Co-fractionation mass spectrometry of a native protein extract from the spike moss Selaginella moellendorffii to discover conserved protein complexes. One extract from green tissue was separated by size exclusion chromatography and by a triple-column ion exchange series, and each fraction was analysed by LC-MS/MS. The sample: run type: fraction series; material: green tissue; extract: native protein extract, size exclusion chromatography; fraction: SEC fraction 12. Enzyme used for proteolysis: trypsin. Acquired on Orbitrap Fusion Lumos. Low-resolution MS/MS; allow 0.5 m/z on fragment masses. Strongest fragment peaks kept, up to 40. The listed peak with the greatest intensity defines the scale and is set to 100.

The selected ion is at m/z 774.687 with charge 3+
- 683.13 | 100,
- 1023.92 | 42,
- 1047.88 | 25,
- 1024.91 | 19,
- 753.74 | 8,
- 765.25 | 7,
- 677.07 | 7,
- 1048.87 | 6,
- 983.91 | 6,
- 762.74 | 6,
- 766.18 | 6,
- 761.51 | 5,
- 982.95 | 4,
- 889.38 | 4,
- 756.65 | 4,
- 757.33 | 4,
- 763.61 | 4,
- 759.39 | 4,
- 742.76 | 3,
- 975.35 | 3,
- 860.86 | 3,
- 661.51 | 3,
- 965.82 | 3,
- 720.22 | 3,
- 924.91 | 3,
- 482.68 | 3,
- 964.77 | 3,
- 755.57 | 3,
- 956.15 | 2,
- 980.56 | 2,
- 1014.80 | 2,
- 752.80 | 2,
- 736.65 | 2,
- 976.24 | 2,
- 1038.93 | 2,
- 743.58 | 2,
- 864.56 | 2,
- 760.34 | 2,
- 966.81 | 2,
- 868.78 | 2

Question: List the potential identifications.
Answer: FEPTAGYHWFDGDGM[Oxidation]LHGLR
Chance of being right: 95%
Next best: none in contention

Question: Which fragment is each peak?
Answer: 1023.92 = y18^2+; 683.13 = y18^3+

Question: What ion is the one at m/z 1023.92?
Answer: The identity of the m/z 1023.92 peak is y18^2+: the last 18 residues (PTAGYHWFDGDGMLHGLR), charge 2+.

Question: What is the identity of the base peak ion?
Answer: Peak m/z 683.13 -> y18^3+: the last 18 residues (PTAGYHWFDGDGMLHGLR), charge 3+.